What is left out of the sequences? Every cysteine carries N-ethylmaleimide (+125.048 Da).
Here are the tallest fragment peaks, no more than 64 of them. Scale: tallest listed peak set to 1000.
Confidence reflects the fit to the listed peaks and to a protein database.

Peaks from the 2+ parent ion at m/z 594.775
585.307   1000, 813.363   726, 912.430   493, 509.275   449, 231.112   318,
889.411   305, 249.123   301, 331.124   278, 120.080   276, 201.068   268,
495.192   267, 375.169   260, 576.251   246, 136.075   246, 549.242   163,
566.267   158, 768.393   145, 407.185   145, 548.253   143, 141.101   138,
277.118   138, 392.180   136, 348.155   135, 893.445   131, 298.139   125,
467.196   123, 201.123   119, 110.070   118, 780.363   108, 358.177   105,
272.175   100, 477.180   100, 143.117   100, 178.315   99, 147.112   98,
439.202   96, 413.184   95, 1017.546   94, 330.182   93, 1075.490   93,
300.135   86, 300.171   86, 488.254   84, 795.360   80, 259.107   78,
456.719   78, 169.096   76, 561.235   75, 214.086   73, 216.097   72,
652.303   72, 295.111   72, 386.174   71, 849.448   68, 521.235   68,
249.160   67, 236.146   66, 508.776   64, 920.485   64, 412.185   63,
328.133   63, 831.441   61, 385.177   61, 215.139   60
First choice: EFVCPLCK
ID confidence: 99%
Chemical formula: C54H81N11O15S2; Calculated mass: 1187.5355 Da; Backbone bonds with an ion: 6 of 7; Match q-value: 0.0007; Precursor neutral mass: 1187.535 Da; Order not fixed by the main ion series: E1-F2
Fragment annotation:
147.112,y1
375.169,y2
488.254,y3
585.307,y4
813.363,y5
407.185,y5++
912.430,y6
456.719,y6++
277.118,b2
259.107,b2-H2O
358.177,b3-H2O
249.123,a2
439.202,CPL internal
120.080,Imm-F

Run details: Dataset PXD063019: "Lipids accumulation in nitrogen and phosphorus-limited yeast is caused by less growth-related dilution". Organisms in this study: Yarrowia lipolytica and Rhodotorula toruloides. Sample conditions: strain: IFO0880; material: cells; method: label-free data-dependent acquisition, Orbitrap Fusion Lumos. Protease: trypsin. The fragmentation method was HCD.